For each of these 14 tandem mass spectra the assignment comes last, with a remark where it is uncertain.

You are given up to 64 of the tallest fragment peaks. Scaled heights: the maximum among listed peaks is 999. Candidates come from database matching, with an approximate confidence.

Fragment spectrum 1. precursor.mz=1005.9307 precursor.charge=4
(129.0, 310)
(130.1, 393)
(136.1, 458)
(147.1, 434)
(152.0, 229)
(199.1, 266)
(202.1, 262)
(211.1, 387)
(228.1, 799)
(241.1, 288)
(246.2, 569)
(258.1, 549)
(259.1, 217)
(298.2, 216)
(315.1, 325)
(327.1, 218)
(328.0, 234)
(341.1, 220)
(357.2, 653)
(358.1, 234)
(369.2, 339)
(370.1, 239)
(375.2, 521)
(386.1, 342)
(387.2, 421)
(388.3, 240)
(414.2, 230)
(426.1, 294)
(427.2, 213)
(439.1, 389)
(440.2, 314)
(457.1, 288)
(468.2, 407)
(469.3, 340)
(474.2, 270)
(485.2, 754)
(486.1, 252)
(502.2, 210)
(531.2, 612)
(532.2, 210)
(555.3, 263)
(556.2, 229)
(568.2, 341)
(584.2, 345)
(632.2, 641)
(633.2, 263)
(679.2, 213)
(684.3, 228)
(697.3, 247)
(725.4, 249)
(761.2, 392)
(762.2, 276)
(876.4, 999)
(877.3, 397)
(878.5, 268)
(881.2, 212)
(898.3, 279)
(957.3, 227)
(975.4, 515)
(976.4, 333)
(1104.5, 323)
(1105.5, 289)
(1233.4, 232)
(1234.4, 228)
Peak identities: none made
Peptide call: not identified

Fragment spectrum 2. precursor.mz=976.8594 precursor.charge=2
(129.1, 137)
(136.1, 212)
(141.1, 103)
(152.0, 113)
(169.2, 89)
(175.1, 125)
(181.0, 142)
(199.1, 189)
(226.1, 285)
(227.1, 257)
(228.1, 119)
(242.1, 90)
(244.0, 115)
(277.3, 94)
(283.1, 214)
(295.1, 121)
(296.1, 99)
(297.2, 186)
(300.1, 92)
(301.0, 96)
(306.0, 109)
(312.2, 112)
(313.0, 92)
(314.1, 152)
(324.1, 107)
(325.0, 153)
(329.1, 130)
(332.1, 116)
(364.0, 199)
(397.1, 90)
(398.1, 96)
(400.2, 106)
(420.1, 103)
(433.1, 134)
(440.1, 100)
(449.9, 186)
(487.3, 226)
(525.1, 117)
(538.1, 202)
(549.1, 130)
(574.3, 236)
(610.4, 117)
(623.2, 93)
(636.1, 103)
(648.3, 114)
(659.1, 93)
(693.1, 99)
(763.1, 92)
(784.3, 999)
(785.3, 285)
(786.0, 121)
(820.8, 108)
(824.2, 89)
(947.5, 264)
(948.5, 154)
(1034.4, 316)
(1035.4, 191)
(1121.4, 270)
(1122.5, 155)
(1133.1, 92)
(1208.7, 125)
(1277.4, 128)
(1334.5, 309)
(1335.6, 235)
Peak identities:
ion	m/z
y1	175.1
y3	329.1
y4	400.2
y5	487.3
y6	574.3
y8	784.3
y9	947.5
y10	1034.4
y11	1121.4
y12	1208.7
y3-NH3	312.2
y13-H3PO4	1277.4
y14-H3PO4	1334.5
b3-H3PO4	324.1
imm. Y	136.1
y8 iso1	785.3
y9 iso1	948.5
y10 iso1	1035.4
y11 iso1	1122.5
y14-H3PO4 iso1	1335.6
Peptide call: SS(ph)S(ph)VGS(ph)SSSYPISSAGPR (30%); else S(ph)SS(ph)VGS(ph)SSSYPISSAGPR (25%); else S(ph)S(ph)SVGS(ph)SSSYPISSAGPR (20%); else SS(ph)S(ph)VGSS(ph)SSYPISSAGPR (5%)

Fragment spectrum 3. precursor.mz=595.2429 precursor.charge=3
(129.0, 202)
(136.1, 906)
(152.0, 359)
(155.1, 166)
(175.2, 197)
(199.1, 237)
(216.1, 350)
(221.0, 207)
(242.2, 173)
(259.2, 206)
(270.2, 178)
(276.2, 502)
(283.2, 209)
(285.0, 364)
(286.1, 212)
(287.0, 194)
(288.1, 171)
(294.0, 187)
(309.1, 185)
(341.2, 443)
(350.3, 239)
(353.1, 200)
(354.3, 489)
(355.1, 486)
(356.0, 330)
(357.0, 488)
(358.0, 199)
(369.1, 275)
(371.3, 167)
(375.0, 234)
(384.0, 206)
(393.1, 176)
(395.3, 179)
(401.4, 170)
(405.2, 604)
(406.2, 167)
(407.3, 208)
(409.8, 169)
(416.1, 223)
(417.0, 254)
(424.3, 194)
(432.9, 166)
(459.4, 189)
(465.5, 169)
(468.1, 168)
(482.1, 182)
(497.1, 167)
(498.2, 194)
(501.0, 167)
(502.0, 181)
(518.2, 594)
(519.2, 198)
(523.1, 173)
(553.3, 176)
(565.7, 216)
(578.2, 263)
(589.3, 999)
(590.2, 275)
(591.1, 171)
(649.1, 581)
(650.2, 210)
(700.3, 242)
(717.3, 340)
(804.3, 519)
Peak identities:
ion	m/z
y1	175.2
y2	276.2
y3	405.2
y4	518.2
y5	589.3
y6	717.3
y7	804.3
b2	216.1
y6-NH3	700.3
b3-H3PO4	285.0
y3 iso1	406.2
y4 iso1	519.2
y5 iso1	590.2
Peptide call: SQS(ph)STS(ph)LESQALETR (25%); else SQS(ph)S(ph)TSLESQALETR (15%); else SQSS(ph)TS(ph)LESQALETR (15%); else SQSST(ph)S(ph)LESQALETR (10%)

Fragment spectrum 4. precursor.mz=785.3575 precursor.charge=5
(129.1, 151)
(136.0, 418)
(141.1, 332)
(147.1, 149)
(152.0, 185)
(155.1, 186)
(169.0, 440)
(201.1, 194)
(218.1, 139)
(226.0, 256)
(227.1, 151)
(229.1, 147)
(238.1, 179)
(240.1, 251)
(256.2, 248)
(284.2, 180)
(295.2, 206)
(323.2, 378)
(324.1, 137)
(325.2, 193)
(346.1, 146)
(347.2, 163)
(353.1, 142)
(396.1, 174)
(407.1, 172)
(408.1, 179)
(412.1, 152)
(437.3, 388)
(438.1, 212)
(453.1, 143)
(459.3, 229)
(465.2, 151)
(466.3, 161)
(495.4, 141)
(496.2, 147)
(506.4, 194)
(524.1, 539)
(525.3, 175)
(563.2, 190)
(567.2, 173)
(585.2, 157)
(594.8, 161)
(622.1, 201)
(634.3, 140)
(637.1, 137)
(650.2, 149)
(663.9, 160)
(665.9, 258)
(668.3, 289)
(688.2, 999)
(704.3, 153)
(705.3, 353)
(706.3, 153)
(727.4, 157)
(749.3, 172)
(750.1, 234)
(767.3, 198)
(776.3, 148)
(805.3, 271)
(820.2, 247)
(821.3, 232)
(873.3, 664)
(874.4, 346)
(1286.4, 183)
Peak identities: none made
Peptide call: none found

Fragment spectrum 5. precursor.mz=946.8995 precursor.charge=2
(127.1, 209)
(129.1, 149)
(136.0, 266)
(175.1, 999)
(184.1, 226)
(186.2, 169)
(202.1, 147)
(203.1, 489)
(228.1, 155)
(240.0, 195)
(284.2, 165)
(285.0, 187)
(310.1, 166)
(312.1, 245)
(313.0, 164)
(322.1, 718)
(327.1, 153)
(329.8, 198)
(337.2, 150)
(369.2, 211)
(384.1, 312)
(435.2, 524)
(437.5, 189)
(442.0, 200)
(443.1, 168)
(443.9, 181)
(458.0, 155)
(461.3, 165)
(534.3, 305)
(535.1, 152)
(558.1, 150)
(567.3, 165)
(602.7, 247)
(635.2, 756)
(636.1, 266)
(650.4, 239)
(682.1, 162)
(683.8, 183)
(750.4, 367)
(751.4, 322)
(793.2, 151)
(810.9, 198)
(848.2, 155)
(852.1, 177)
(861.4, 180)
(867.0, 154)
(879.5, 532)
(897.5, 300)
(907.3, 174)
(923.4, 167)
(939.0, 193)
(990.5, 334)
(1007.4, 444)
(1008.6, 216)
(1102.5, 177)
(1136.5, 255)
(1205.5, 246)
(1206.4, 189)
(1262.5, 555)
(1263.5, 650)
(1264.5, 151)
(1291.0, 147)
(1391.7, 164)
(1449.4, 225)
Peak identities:
ion	m/z
y2	322.1
y3	435.2
y4	534.3
y5	635.2
y6	750.4
y7	879.5
y8	1007.4
y9	1136.5
b2	203.1
b6	461.3
y7-H2O	861.4
y8-NH3	990.5
y10-H3PO4	1205.5
y11-H3PO4	1262.5
y1 or a2	175.1
p-H3PO4²⁺	897.5
y5 iso1	636.1
y8 iso1	1008.6
y10-H3PO4 iso1	1206.4
Peptide call: AMGSGGAGS(ph)EQEDTVLFR with an M+1 precursor (95%)
PTMs: phosphorylation on S9
Chemical formula: C74H119N22O32PS

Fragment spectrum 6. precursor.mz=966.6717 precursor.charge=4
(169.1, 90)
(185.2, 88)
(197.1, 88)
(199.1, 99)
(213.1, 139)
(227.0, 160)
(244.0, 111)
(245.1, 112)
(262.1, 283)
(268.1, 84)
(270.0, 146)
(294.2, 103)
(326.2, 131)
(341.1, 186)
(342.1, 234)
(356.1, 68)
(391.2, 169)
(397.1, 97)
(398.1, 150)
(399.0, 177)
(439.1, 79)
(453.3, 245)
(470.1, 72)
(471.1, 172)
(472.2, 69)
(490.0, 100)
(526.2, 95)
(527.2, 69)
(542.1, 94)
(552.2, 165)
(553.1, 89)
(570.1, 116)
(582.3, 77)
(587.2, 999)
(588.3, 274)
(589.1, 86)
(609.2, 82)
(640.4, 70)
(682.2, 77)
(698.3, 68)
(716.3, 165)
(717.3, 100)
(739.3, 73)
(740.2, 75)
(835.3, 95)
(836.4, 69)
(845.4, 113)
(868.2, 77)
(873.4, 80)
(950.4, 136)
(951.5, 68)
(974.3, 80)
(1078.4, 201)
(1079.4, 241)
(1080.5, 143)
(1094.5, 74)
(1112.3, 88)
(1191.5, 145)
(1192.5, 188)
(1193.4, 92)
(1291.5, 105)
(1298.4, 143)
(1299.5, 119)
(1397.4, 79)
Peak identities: none made
Peptide call: not identified

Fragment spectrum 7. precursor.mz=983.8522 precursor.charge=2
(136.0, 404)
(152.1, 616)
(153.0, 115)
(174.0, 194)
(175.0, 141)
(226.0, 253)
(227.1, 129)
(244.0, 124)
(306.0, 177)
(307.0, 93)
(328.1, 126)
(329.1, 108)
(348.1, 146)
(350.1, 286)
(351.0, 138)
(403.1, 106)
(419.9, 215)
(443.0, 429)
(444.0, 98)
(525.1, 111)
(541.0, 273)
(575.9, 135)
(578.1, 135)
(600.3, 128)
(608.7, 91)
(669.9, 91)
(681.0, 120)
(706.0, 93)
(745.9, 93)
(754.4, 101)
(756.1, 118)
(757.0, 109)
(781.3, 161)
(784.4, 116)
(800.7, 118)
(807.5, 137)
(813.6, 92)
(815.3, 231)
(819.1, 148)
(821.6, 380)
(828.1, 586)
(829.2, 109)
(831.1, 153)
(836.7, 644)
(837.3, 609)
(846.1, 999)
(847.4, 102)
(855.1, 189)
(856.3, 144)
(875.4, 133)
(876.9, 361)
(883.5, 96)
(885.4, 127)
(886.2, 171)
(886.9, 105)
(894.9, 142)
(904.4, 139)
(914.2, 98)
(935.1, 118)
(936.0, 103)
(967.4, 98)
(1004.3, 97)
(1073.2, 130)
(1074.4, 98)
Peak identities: none made
Peptide call: unidentified

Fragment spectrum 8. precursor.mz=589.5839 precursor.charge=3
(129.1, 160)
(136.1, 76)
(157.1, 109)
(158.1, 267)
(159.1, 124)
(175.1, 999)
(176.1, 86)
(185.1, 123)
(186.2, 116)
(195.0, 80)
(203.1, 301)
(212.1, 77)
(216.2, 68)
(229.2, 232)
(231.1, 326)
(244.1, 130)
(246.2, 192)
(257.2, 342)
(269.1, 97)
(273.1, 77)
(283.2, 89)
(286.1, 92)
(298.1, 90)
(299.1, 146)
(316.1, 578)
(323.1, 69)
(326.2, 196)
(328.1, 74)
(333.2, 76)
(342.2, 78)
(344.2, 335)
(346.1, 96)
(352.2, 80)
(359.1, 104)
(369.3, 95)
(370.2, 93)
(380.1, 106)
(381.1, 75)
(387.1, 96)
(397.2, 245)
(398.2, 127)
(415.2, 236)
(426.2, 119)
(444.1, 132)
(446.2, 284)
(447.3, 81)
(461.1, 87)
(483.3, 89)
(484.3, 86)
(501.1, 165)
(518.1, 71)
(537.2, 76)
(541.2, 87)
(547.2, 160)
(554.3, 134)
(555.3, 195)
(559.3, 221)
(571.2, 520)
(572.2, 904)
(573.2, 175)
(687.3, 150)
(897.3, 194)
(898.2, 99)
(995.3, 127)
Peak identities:
ion	m/z
y1	175.1
y3²⁺	195.0
y4	446.2
y5	559.3
y6²⁺	316.1
y7	687.3
y7²⁺	344.2
y11²⁺	571.2
y1-H2O	157.1
y1-NH3	158.1
b3-NH3	328.1
y4 iso1	447.3
Peptide call: KESS(ph)NTDS(ph)AGALGTLR (30%); else KESSNT(ph)DS(ph)AGALGTLR (25%); else KESS(ph)NT(ph)DSAGALGTLR (15%); else KES(ph)SNTDS(ph)AGALGTLR (10%)

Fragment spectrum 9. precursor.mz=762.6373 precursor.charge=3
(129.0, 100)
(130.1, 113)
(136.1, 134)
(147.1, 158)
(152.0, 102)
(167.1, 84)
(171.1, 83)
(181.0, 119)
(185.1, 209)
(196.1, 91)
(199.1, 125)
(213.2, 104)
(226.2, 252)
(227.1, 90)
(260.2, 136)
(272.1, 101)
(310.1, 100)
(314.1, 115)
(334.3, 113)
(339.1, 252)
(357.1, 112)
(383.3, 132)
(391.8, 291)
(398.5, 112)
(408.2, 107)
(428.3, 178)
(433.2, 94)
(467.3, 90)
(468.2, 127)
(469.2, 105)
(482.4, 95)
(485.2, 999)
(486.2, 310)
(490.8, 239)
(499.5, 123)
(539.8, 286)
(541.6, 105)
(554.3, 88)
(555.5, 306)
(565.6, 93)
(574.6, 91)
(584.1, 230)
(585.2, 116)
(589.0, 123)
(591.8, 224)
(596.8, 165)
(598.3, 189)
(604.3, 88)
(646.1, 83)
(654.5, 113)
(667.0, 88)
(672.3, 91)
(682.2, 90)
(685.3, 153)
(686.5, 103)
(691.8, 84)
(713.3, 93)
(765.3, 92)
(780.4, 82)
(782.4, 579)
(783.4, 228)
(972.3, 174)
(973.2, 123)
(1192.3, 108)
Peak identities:
ion	m/z
y1	147.1
y2	260.2
y4	485.2
y6	685.3
y7	782.4
y7²⁺	391.8
y8²⁺	482.4
y10²⁺	604.3
y1-H2O	129.0
y4-H2O	467.3
y10-H3PO4²⁺	555.5
b6-H3PO4²⁺	383.3
b6-H3PO4 or y7-NH3	765.3
y4 iso1	486.2
y7 iso1	783.4
Peptide call: KRDS(ph)ES(ph)ESDET(ph)PTVPQLK (50%); else KRDS(ph)ESES(ph)DET(ph)PTVPQLK (30%); else KRDSES(ph)ES(ph)DET(ph)PTVPQLK (10%); else KRDS(ph)ES(ph)ES(ph)DETPTVPQLK (5%)

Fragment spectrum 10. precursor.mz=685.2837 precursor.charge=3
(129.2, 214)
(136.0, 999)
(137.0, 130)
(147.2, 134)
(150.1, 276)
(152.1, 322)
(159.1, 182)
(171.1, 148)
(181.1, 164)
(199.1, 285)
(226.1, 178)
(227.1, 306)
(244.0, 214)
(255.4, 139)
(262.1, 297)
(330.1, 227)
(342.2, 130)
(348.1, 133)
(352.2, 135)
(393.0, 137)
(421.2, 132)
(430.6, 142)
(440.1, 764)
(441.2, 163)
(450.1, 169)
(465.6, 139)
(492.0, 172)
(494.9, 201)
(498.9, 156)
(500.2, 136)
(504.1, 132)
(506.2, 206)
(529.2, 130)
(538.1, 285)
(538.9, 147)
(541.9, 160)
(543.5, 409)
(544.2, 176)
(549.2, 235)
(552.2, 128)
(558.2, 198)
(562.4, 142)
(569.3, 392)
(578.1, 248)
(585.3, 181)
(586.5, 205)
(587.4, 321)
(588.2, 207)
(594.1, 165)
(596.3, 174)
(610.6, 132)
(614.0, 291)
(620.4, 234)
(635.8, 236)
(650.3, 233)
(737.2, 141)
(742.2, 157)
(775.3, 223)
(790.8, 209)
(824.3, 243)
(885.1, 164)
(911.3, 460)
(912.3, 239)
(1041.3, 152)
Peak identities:
ion	m/z
y1	147.2
y2	262.1
y5	549.2
y6	650.3
y7	737.2
y8	824.3
y9	911.3
y11²⁺	569.3
b2	244.0
b4	538.1
b2-H2O	226.1
b2-NH3	227.1
b4-H3PO4	440.1
b4-H3PO4 iso1	441.2
y9 iso1	912.3
Peptide call: SRLT(ph)PTT(ph)PESSSTGTEDK (55%); else S(ph)RLTPTT(ph)PESSSTGTEDK (30%); else SRLT(ph)PT(ph)TPESSSTGTEDK (5%)

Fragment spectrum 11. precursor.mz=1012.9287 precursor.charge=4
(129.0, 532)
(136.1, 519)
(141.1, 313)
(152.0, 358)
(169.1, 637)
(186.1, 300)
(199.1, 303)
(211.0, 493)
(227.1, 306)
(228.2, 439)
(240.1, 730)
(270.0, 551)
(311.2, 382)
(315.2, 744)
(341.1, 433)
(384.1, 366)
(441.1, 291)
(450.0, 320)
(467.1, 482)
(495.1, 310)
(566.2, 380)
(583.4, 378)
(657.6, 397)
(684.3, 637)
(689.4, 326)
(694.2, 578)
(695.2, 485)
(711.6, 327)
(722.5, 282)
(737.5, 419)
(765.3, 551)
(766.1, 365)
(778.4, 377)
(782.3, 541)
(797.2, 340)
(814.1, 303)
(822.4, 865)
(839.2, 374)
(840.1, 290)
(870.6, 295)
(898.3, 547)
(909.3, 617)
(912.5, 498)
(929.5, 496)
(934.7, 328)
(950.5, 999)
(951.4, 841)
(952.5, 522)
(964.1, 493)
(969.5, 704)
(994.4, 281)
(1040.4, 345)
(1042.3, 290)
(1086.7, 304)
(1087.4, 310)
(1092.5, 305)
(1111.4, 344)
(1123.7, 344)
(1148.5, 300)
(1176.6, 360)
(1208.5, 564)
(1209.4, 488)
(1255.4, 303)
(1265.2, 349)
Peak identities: none made
Peptide call: unassigned

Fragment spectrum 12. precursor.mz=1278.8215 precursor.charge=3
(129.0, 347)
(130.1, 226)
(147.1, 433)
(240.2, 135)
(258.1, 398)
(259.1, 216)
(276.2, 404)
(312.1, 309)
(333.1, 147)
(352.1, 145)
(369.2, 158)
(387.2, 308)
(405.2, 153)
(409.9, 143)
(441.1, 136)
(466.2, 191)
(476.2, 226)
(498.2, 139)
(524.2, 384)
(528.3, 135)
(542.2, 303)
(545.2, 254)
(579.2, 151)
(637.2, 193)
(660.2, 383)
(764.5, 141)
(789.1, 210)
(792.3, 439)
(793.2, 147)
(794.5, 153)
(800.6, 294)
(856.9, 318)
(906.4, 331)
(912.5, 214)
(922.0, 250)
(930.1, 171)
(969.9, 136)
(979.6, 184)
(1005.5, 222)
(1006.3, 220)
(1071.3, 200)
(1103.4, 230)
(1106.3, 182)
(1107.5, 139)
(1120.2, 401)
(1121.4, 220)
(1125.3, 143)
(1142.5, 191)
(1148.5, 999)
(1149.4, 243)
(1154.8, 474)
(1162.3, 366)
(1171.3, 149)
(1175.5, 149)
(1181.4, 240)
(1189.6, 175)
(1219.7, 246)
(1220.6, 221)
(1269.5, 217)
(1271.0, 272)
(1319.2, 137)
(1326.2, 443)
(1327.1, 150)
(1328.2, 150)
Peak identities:
ion	m/z
y1	147.1
y2	276.2
y3	405.2
y4	476.2
y9	1071.3
b9	1103.4
y1-H2O	129.0
y5-H3PO4	545.2
y6-H3PO4	660.2
y15-H3PO4²⁺	856.9
y19-H3PO4²⁺	1120.2
b3-H3PO4	312.1
b4-H3PO4	441.1
b5-H3PO4	542.2
b7-H3PO4	792.3
b9-H3PO4	1005.5
b29-H3PO4³⁺	1154.8
b7-H3PO4 iso1	793.2
Peptide call: S(ph)LEETLHNVDLS(ph)S(ph)DDELPRDEEALEDS(ph)AEEK (95%)
PTMs: phosphorylation on S1, phosphorylation on S12, phosphorylation on S13 and phosphorylation on S27
Chemical formula: C144H232N38O76P4
Precursor error: +0.5 ppm

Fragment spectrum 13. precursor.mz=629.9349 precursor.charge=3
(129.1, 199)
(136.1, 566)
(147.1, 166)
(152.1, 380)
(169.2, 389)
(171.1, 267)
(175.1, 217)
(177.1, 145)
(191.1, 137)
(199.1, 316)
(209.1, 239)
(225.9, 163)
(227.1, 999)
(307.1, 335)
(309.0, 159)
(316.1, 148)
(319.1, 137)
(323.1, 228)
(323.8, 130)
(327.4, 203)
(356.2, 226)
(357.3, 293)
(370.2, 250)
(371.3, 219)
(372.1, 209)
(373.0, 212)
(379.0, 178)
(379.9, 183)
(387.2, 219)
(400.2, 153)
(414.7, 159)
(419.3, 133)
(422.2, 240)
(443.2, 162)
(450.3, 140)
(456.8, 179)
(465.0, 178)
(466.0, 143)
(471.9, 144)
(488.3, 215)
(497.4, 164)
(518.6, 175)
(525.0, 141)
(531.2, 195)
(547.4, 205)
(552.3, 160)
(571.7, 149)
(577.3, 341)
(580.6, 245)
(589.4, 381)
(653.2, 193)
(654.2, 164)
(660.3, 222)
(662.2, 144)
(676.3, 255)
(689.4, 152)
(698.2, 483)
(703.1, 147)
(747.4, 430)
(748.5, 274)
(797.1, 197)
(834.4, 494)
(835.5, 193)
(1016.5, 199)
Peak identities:
ion	m/z
y1	175.1
y3	387.2
y4	488.3
y5	589.4
y6	660.3
y7	747.4
y8	834.4
b2	199.1
b10²⁺	571.7
y10-H3PO4	1016.5
y11-H3PO4²⁺	577.3
b7-H3PO4	676.3
b8-H3PO4²⁺	422.2
a2	171.1
y8 iso1	835.5
Peptide call: TPVAS(ph)THS(ph)ISSATTPDR (50%); else T(ph)PVASTHS(ph)ISSATTPDR (30%); else TPVAST(ph)HS(ph)ISSATTPDR (10%)

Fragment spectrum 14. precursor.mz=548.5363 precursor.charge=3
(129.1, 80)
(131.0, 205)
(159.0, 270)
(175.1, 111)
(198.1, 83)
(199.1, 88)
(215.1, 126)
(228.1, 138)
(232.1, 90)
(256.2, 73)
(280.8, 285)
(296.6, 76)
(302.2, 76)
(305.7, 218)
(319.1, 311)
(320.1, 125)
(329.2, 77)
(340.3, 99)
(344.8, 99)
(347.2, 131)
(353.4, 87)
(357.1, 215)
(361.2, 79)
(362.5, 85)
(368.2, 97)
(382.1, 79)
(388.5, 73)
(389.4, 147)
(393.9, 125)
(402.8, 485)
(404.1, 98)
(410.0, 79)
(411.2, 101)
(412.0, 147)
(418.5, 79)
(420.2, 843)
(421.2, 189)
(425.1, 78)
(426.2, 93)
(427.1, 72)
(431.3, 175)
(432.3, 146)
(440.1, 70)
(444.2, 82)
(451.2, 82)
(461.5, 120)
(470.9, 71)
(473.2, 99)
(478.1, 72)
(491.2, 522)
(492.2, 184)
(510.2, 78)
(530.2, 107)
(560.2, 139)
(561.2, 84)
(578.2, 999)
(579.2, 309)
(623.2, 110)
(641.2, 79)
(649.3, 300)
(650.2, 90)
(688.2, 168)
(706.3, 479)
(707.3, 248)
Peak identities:
ion	m/z
y1	175.1
y2	232.1
y3	319.1
y4	420.2
y5	491.2
y6	578.2
y7	649.3
y8	706.3
y9²⁺	404.1
b2	159.0
y2-NH3	215.1
y5-H2O	473.2
y6-H2O	560.2
b4-H2O	357.1
b5-H3PO4	444.2
a2	131.0
y4 iso1	421.2
y5 iso1	492.2
y6 iso1	579.2
y7 iso1	650.2
y8 iso1	707.3
Peptide call: TGSES(ph)S(ph)QTGASATSGR (50%); else TGS(ph)ESS(ph)QTGASATSGR (25%); else TGS(ph)ES(ph)SQTGASATSGR (5%); else TGSES(ph)SQT(ph)GASATSGR (5%)

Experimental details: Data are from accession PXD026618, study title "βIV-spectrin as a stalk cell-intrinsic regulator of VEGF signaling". The sample material stems from Mus musculus. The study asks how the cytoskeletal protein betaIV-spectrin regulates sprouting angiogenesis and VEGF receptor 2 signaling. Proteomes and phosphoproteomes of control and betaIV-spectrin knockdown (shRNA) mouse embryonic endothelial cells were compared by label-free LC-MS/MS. Acquisition was done on Orbitrap Fusion Lumos. Fragment tolerance: 0.5 m/z.